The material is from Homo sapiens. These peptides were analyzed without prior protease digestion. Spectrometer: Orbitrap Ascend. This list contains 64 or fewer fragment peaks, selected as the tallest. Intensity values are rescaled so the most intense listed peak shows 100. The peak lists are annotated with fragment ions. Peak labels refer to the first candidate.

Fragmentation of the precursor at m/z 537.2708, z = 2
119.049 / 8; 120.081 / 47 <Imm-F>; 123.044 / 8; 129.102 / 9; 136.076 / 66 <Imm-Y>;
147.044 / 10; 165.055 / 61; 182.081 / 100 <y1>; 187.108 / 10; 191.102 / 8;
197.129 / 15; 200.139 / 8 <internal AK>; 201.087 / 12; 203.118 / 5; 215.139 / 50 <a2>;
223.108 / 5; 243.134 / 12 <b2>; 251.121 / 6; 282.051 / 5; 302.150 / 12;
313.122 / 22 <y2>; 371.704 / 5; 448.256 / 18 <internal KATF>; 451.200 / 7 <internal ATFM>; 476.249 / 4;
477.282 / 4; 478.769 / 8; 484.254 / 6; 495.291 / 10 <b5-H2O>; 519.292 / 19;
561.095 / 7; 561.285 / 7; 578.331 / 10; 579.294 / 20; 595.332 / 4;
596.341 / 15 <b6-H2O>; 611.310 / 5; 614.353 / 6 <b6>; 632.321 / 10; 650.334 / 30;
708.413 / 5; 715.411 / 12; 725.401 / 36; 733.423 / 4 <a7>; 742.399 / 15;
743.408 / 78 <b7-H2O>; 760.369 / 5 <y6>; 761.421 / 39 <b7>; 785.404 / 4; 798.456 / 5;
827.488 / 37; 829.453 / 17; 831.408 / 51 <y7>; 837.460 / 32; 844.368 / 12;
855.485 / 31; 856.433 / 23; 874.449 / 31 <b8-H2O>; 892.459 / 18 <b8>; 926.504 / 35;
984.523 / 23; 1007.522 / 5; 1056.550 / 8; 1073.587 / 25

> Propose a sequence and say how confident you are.
EIAKATFMY (confident)

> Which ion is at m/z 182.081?
Ion y1 is the peak at m/z 182.081: the last residue (Y), charge 1+.

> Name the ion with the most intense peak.
Assignment for m/z 182.081: y1, i.e. the last residue (Y), charge 1+.